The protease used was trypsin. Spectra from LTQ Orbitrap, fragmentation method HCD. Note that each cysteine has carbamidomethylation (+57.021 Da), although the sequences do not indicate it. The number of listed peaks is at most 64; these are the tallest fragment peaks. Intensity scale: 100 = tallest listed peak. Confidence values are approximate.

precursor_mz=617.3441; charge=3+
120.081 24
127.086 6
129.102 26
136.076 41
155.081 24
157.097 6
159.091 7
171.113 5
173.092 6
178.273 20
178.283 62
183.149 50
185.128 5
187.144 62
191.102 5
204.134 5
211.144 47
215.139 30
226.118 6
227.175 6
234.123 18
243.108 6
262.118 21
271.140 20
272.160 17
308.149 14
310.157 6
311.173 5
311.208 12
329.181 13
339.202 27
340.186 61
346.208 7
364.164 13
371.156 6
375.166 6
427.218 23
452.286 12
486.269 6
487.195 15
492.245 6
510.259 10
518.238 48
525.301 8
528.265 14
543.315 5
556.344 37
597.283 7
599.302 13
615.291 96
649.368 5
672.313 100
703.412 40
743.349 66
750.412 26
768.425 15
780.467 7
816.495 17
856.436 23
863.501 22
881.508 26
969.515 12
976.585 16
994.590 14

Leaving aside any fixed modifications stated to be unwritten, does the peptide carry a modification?
No modification to report.

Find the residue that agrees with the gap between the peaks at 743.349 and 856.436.
The distance between the peaks is 113.087, which fits the residue mass of leucine or isoleucine (L/I), 113.084.

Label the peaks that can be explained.
204.134 y_2 | 364.164 y_3 | 518.238 y_5 | 615.291 y_6 | 308.149 y_6++ | 672.313 y_7 | 743.349 y_8 | 856.436 y_9 | 969.515 y_10 | 215.139 b_2 | 272.160 b_3 | 543.315 b_6 | 768.425 b_9 | 881.508 b_10 | 994.590 b_11 | 129.102 y_1-H2O | 525.301 b_6-H2O | 750.412 b_9-H2O | 863.501 b_10-H2O | 976.585 b_11-H2O | 187.144 a_2 | 127.086 int(GP-CO) | 155.081 int(GP) | 171.113 int(LG) | 185.128 int(LA) | 226.118 int(PAG) | 227.175 int(IL) | 329.181 int(GLGT) | 339.202 int(PAGI) | 452.286 int(PAGIL)

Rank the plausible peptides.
{"TLGLGTPAGILLAGPPGCGK": "99%"}

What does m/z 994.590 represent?
Peak m/z 994.590 -> b_11: the first 11 residues (TLGLGTPAGIL), charge 1+.